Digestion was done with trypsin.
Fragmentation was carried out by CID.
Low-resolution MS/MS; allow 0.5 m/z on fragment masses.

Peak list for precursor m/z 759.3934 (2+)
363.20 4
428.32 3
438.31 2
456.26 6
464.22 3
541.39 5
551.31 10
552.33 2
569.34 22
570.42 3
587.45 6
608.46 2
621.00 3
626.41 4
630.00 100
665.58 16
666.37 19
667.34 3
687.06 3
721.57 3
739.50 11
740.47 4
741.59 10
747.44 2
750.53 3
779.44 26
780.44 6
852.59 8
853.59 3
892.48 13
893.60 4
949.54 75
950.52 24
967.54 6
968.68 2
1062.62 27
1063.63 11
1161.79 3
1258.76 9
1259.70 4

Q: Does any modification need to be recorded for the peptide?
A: No, there is none to report.

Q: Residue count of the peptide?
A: A total of 15 residues.

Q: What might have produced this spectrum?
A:
  MGAPVIGLIDSTGMR (prob. 99%)

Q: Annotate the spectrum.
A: 363.20 [y3] | 428.32 [a5] | 438.31 [b5-H2O] | 456.26 [b5] | 464.22 [y4] | 541.39 [a6] | 551.31 [y5] | 569.34 [b6] | 570.42 [b6 M+1] | 608.46 [b7-H2O] | 626.41 [b7] | 630.00 [y12^2] | 665.58 [y13^2] | 666.37 [y6] | 667.34 [y6 M+1] | 721.57 [b8-H2O] | 739.50 [b8] | 740.47 [b8 M+1] | 750.53 [precursor-H2O^2] | 779.44 [y7] | 780.44 [y7 M+1] | 852.59 [b9] | 853.59 [b9 M+1] | 892.48 [y8] | 893.60 [y8 M+1] | 949.54 [y9] | 950.52 [y9 M+1] | 967.54 [b10] | 968.68 [b10 M+1] | 1062.62 [y10] | 1063.63 [y10 M+1] | 1161.79 [y11] | 1258.76 [y12] | 1259.70 [y12 M+1]